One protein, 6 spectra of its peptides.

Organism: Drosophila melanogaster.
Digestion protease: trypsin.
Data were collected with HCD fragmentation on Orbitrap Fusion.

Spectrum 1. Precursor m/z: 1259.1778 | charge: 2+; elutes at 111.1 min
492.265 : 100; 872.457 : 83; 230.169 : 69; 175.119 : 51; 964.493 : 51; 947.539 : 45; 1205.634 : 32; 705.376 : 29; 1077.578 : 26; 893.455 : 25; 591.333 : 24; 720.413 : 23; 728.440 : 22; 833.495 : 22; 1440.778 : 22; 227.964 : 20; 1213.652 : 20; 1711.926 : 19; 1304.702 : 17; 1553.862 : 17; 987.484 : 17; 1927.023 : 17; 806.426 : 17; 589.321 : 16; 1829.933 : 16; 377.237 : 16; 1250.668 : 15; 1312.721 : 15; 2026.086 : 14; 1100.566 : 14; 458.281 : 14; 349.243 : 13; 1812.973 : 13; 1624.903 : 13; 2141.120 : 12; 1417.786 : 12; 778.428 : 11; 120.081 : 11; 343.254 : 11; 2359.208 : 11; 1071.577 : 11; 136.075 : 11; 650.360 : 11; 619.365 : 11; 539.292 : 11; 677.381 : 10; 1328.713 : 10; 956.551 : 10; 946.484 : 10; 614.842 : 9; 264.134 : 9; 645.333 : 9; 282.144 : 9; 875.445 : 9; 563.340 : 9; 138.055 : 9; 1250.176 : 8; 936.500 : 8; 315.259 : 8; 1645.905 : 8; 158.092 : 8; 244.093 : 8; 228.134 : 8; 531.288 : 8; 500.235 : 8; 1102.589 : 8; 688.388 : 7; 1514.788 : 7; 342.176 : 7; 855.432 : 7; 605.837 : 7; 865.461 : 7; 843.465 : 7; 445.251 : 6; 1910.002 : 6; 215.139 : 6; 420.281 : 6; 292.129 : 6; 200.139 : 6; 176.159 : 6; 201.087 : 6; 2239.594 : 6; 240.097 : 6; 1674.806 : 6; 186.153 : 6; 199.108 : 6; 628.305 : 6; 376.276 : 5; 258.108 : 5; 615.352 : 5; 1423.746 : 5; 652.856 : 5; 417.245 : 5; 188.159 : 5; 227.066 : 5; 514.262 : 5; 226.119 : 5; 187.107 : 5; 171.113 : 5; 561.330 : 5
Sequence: [TMT6plex]-FDVNTSAIQVLIDQVNNLER
Confidence in the match: 0.99
Labelled peaks: 492.265 [b2] | 872.457 [y7] | 230.169 [whole tag] | 175.119 [y1] | 964.493 [b7] | 1205.634 [b9] | 705.376 [b4] | 1077.578 [b8] | 893.455 [b6] | 591.333 [b3] | 1440.778 [y12] | 1213.652 [y10] | 1711.926 [y15] | 1304.702 [b10] | 1553.862 [y13] | 987.484 [y8] | 1927.023 [y17] | 806.426 [b5] | 377.237 [b1] | 1250.668 [p-NH3++] | 1312.721 [y11] | 2026.086 [y18] | 1100.566 [y9] | 349.243 [a1] | 1812.973 [y16] | 1624.903 [y14] | 2141.120 [y19] | 1417.786 [b11] | 778.428 [a5] | 120.081 [imm. F] | 677.381 [a4] | 946.484 [b7-H2O] | 645.333 [y5] | 875.445 [b6-H2O] | 563.340 [a3] | 1250.176 [p-H2O++] | 936.500 [a7] | 1645.905 [b13] | 158.092 [y1-NH3] | 244.093 [internal DQ] | 228.134 [internal QV] | 531.288 [y4] | 342.176 [internal QVN] | 855.432 [y7-NH3] | 865.461 [a6] | 1910.002 [y17-NH3] | 200.139 [internal QV-CO] | 628.305 [y5-NH3] | 1423.746 [y12-NH3] | 417.245 [y3] | 514.262 [y4-NH3]

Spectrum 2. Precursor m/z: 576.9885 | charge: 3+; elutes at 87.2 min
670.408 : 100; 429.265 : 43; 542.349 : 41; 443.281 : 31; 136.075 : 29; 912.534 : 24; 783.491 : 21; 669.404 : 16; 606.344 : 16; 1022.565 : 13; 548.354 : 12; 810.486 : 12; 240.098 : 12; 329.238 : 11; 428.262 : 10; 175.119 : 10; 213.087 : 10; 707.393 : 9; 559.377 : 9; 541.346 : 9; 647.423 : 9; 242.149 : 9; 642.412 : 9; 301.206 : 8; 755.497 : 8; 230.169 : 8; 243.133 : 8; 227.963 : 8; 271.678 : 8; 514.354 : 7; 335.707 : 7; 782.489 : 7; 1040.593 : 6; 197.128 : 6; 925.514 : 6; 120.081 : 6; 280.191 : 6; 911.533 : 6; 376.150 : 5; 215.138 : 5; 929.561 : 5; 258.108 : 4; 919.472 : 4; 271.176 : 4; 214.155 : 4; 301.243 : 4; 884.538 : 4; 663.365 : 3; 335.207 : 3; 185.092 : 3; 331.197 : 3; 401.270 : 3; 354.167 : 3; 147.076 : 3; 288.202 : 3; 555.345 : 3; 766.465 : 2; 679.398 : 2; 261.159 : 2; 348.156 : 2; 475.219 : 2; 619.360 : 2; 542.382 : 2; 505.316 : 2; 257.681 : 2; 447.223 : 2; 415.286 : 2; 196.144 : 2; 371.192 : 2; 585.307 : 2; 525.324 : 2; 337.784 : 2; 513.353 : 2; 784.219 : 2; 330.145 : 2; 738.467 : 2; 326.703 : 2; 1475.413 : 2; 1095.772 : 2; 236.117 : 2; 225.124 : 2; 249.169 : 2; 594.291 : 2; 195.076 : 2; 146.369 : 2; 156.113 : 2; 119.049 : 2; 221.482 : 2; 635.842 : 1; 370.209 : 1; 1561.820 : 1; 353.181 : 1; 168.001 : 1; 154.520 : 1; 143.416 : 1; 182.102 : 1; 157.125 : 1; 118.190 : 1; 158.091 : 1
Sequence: [TMT6plex]-VNYTPDYVFLLR
Confidence in the match: 0.99
Labelled peaks: 443.281 [b2] | 136.075 [imm. Y] | 606.344 [b3] | 1022.565 [y8] | 548.354 [y4] | 810.486 [y6] | 329.238 [b1] | 175.119 [y1] | 707.393 [b4] | 647.423 [y5] | 230.169 [whole tag] | 925.514 [y7] | 120.081 [imm. F] | 376.150 [internal PDY] | 919.472 [b6] | 271.176 [y2-NH3] | 301.243 [a1] | 288.202 [y2] | 679.398 [a4] | 475.219 [internal PDYV] | 415.286 [a2] | 158.091 [y1-NH3]

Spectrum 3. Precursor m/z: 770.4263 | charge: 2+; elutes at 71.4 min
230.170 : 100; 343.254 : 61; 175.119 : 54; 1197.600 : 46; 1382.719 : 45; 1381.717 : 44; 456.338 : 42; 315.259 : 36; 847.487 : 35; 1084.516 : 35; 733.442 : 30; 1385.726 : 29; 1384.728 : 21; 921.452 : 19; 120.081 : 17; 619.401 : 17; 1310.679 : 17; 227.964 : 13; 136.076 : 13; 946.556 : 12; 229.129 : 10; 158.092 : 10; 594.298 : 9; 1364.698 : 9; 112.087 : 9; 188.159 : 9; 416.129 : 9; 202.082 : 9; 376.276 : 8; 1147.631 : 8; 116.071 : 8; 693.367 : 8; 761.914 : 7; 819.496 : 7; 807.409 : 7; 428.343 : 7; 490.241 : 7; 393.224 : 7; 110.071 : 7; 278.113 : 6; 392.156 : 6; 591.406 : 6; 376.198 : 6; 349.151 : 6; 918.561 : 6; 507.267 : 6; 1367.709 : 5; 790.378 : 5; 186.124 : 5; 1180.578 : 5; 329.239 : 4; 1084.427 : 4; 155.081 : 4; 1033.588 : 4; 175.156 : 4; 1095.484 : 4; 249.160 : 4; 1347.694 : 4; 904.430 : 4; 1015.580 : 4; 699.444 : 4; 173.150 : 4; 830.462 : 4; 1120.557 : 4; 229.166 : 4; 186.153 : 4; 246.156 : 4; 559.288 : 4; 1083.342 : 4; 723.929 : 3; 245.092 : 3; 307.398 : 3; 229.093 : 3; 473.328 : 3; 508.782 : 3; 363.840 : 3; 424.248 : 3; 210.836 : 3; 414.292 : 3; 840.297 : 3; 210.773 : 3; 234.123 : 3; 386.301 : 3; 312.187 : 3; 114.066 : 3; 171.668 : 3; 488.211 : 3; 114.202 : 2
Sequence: [TMT6plex]-LLYNNVSNFAR
Confidence in the match: 0.99
Labelled peaks: 230.170 [whole tag] | 343.254 [b1] | 175.119 [y1] | 1197.600 [y10] | 456.338 [b2] | 315.259 [a1] | 847.487 [b5] | 1084.516 [y9] | 733.442 [b4] | 921.452 [y8] | 120.081 [imm. F] | 619.401 [b3] | 136.076 [imm. Y] | 946.556 [b6] | 229.129 [y2-NH3] | 158.092 [y1-NH3] | 594.298 [y5] | 112.087 [imm. R-NH3] | 202.082 [internal SN] | 1147.631 [b8] | 693.367 [y6] | 761.914 [p-NH3++] | 819.496 [a5] | 807.409 [y7] | 428.343 [a2] | 490.241 [y4-NH3] | 393.224 [y3] | 278.113 [internal YN] | 392.156 [internal YNN] | 591.406 [a3] | 376.198 [y3-NH3] | 349.151 [internal SNF] | 918.561 [a6] | 507.267 [y4] | 790.378 [y7-NH3] | 1180.578 [y10-NH3] | 1033.588 [b7] | 904.430 [y8-NH3] | 1015.580 [b7-H2O] | 830.462 [b5-NH3] | 246.156 [y2] | 229.093 [internal NN]

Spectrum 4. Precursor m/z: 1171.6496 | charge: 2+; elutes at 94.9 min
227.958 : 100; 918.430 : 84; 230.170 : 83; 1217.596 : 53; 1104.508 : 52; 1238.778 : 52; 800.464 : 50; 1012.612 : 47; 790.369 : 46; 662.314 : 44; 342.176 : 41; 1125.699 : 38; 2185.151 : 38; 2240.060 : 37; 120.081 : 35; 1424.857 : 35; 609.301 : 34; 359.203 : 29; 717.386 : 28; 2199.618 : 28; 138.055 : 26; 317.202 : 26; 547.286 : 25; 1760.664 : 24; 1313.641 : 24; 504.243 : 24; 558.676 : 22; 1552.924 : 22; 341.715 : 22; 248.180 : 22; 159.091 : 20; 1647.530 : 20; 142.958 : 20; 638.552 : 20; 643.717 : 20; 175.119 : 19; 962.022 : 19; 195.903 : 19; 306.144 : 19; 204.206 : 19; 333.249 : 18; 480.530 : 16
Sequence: [TMT6plex]-C[Carbamidomethyl]NASQQWLLLVGISALPSR
Confidence in the match: 0.99
Labelled peaks: 918.430 [b6] | 230.170 [whole tag] | 1217.596 [b8] | 1104.508 [b7] | 1238.778 [y12] | 800.464 [y8] | 1012.612 [y10] | 790.369 [b5] | 662.314 [b4] | 342.176 [y3-NH3] | 1125.699 [y11] | 1424.857 [y13] | 359.203 [y3] | 547.286 [a3] | 1313.641 [b9-NH3] | 504.243 [b2] | 1552.924 [y14] | 159.091 [imm. W] | 175.119 [y1]

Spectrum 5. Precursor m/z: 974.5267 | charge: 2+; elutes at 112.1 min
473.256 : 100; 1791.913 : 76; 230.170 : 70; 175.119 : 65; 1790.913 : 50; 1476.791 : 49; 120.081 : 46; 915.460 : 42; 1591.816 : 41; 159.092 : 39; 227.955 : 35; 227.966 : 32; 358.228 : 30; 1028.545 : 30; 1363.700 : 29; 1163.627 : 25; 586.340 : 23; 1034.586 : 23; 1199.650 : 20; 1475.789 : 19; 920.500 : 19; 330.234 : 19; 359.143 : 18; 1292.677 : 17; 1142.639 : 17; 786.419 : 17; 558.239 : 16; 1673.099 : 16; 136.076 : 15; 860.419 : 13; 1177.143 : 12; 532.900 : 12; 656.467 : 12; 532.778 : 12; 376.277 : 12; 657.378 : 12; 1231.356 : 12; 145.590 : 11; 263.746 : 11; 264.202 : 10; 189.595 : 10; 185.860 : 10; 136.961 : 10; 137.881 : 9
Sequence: [TMT6plex]-QDIAEELLGWFLER
Confidence in the match: 0.99
Labelled peaks: 473.256 [b2] | 230.170 [whole tag] | 175.119 [y1] | 120.081 [imm. F] | 915.460 [b6] | 159.092 [imm. W] | 358.228 [b1] | 1028.545 [b7] | 586.340 [b3] | 1475.789 [y12] | 920.500 [y7] | 330.234 [a1] | 786.419 [b5] | 657.378 [b4]

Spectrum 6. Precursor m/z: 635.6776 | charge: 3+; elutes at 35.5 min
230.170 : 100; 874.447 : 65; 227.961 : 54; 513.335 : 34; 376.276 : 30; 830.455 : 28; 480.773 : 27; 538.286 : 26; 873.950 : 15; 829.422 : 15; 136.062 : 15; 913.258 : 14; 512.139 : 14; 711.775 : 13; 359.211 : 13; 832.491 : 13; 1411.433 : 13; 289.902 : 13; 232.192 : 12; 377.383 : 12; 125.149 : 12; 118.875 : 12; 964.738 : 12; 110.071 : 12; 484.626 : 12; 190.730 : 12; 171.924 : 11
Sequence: [TMT6plex]-EK[TMT6plex]EDDSTEHK[TMT6plex]
Confidence in the match: 0.99
Labelled peaks: 230.170 [whole tag] | 513.335 [y2] | 376.276 [y1] | 830.455 [y5] | 480.773 [b4++] | 538.286 [b5++] | 359.211 [b1] | 110.071 [imm. H]

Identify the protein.
Clathrin heavy chain (Chc, P29742).